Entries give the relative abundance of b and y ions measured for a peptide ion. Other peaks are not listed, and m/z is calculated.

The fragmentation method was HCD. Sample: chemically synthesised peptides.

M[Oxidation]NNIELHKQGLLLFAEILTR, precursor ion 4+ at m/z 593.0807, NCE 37
175.12: 0.35 y1 / 251.67: 0.04 y4^2 / 262.09: 0.33 b2 / 276.17: 0.36 y2 / 376.13: 0.27 b3 / 389.25: 0.82 y3 / 489.21: 0.15 b4 / 502.33: 0.95 y4
618.26: 0.05 b5 / 631.38: 0.93 y5 / 647.83: 0.05 b11^2 / 702.41: 1.00 y6 / 703.41: 0.35 y18^3 / 760.92: 0.05 b13^2 / 849.48: 0.42 y7 / 962.57: 0.05 y8

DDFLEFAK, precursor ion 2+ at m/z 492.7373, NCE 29
147.11: 0.16 y1 / 218.15: 0.20 y2 / 231.06: 0.63 b2 / 304.18: 0.01 y5^2 / 365.22: 0.37 y3 / 377.71: 0.21 y6^2 / 378.13: 0.29 b3 / 435.22: 0.01 y7^2
491.21: 0.03 b4 / 494.26: 0.83 y4 / 607.34: 1.00 y5 / 620.26: 0.02 b5 / 754.41: 0.81 y6 / 767.32: 0.01 b6 / 869.44: 0.05 y7

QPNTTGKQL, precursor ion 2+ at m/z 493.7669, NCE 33
132.10: 0.69 y1 / 260.16: 0.83 y2 / 364.19: 0.24 b7^2 / 388.26: 0.30 y3 / 428.22: 0.63 b8^2 / 445.28: 1.00 y4 / 546.32: 0.81 y5 / 647.37: 0.35 y6
727.37: 0.59 b7 / 761.42: 0.50 y7

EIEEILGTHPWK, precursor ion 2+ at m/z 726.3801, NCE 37
147.11: 0.09 y1 / 243.13: 0.39 b2 / 333.19: 0.25 y2 / 372.18: 0.35 b3 / 419.73: 0.02 y7^2 / 430.24: 1.00 y3 / 501.22: 0.20 b4 / 567.30: 0.10 y4
614.30: 0.04 b5 / 668.35: 0.06 y5 / 725.37: 0.43 y6 / 727.39: 0.01 b6 / 838.46: 0.47 y7 / 951.54: 0.20 y8 / 1080.58: 0.11 y9 / 1209.63: 0.14 y10
1322.71: 0.01 y11

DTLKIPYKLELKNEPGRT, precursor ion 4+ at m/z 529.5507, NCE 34
120.07: 0.11 y1 / 215.62: 0.19 y4^2 / 217.08: 0.22 b2 / 276.17: 0.01 y2 / 330.17: 0.03 b3 / 333.19: 0.09 y3 / 334.70: 0.01 b6^2 / 337.17: 0.01 y6^2
358.22: 0.01 b9^3 / 386.22: 0.02 y10^3 / 401.21: 0.06 y7^2 / 428.91: 0.03 y11^3 / 430.24: 1.00 y4 / 457.76: 0.14 y8^2 / 458.26: 0.13 b4 / 480.28: 0.01 b8^2
515.62: 0.14 y13^3 / 519.64: 0.04 b13^3 / 522.28: 0.10 y9^2 / 536.82: 0.03 b9^2 / 559.28: 0.17 y5 / 562.65: 0.04 b14^3 / 571.34: 0.26 b5 / 578.82: 0.26 y10^2
596.01: 0.05 y15^3 / 601.34: 0.03 b10^2 / 633.71: 0.04 y16^3 / 642.87: 0.15 y11^2 / 657.89: 0.02 b11^2 / 667.39: 0.02 y17^3 / 668.40: 0.05 b6 / 673.33: 0.25 y6
721.93: 0.03 b12^2 / 724.40: 0.06 y12^2 / 772.93: 0.27 y13^2 / 801.42: 0.04 y7 / 829.47: 0.05 y14^2 / 831.46: 0.05 b7 / 914.51: 0.03 y8 / 1043.55: 0.02 y9
1156.63: 0.01 y10

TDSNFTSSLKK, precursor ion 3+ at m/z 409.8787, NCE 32
147.11: 0.32 y1 / 217.08: 0.60 b2 / 238.17: 0.05 y4^2 / 275.21: 0.51 y2 / 281.68: 0.07 y5^2 / 332.21: 0.04 y6^2 / 388.29: 0.18 y3 / 405.74: 0.08 y7^2
418.16: 0.20 b4 / 462.76: 0.05 y8^2 / 475.32: 0.35 y4 / 506.28: 0.08 y9^2 / 562.36: 1.00 y5 / 563.79: 0.04 y10^2 / 565.23: 0.16 b5 / 663.40: 0.72 y6
810.47: 0.38 y7 / 924.51: 0.06 y8

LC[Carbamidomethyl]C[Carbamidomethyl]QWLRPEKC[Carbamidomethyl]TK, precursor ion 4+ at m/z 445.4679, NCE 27
147.11: 0.12 y1 / 248.16: 0.05 y2 / 268.65: 0.02 y4^2 / 274.12: 0.20 b2 / 344.53: 0.03 y8^3 / 381.69: 0.05 y6^2 / 406.55: 0.04 y9^3 / 408.19: 0.10 y3
434.15: 0.06 b3 / 449.24: 0.04 y10^3 / 459.74: 0.22 y7^2 / 502.58: 0.48 y11^3 / 509.24: 0.02 b7^2 / 516.29: 0.77 y8^2 / 536.29: 0.05 y4 / 544.92: 0.11 b12^3
555.93: 1.00 y12^3 / 562.21: 0.06 b4 / 609.33: 0.80 y9^2 / 665.33: 0.15 y5 / 673.36: 0.29 y10^2 / 748.29: 0.02 b5 / 753.37: 0.14 y11^2 / 762.38: 0.11 y6

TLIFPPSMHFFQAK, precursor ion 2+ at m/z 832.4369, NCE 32
147.11: 0.09 y1 / 215.14: 1.00 b2 / 218.15: 0.05 y2 / 328.22: 0.42 b3 / 346.21: 0.02 y3 / 475.29: 0.04 b4 / 493.28: 0.05 y4 / 498.24: 0.02 y8^2
546.77: 0.14 y9^2 / 595.29: 0.78 y10^2 / 640.35: 0.08 y5 / 668.83: 0.06 y11^2 / 777.40: 0.07 y6 / 908.44: 0.05 y7 / 995.48: 0.06 y8 / 1092.53: 0.29 y9
1189.58: 0.87 y10 / 1336.65: 0.16 y11 / 1449.73: 0.03 y12

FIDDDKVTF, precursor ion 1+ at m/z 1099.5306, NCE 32
261.16: 0.38 b2 / 267.13: 0.04 y2 / 376.19: 0.22 b3 / 491.21: 0.24 b4 / 494.30: 0.16 y4 / 606.24: 0.51 b5 / 609.32: 0.05 y5 / 734.34: 0.41 b6
833.40: 1.00 b7 / 839.38: 0.04 y7 / 934.45: 0.21 b8

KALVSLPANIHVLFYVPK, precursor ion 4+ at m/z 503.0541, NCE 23
244.17: 0.06 y2 / 306.71: 0.01 b6^2 / 355.23: 0.01 b7^2 / 412.29: 0.03 b4 / 433.26: 0.01 y7^2 / 466.60: 0.66 y12^3 / 499.32: 0.30 b5 / 504.30: 0.01 y13^3
612.41: 0.16 b6 / 615.36: 0.03 y10^2 / 650.87: 0.07 y11^2 / 653.37: 0.02 y5 / 699.40: 1.00 y12^2 / 755.94: 0.01 y13^2 / 766.45: 0.03 y6 / 865.52: 0.01 y7
1002.58: 0.02 y8